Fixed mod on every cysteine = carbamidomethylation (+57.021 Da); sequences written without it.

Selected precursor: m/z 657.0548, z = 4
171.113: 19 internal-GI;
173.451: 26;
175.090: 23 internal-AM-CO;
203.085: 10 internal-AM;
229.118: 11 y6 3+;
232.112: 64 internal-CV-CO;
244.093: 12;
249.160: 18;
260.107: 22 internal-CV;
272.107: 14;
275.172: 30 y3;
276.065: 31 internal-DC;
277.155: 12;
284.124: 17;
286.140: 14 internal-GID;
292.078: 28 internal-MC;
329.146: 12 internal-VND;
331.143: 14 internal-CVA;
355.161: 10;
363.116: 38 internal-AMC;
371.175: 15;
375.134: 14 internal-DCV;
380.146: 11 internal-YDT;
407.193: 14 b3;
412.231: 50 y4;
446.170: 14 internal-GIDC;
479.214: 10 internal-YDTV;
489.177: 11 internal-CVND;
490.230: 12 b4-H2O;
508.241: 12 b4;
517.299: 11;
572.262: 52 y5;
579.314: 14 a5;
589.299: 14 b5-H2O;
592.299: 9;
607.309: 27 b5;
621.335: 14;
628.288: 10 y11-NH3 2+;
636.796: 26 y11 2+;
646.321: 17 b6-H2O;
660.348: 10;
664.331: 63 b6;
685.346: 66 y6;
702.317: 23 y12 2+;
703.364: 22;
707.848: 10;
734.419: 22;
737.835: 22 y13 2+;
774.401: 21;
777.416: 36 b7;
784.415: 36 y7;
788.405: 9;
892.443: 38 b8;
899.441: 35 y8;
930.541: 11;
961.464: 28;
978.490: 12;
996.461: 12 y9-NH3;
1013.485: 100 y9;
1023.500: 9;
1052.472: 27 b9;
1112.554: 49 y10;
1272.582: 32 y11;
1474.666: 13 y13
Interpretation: KYDTVGIDCVAMCVNDVLCHGAK
How sure: 0.99
Mods: only the fixed ones | Molecular formula: C109H177N31O36S4 | Calculated mass: 2624.1855 Da | Precursor error: +1.7 ppm | Backbone bonds with an ion: 18 of 22 | Protein match: Phosphoribosylformylglycinamidine cyclo-ligase (purM, Q8REV3) | Position in protein: 74-96 | Order taken from the database: K1-D3, G21-K23

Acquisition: Taxon: Fusobacterium nucleatum subsp. nucleatum ATCC 23726. Recorded for this sample: strain: ATCC 23726; material: cells; genome: NZ_CP028109.1. The peptides result from digestion with trypsin. Instrument: Orbitrap Fusion (fragmentation by HCD).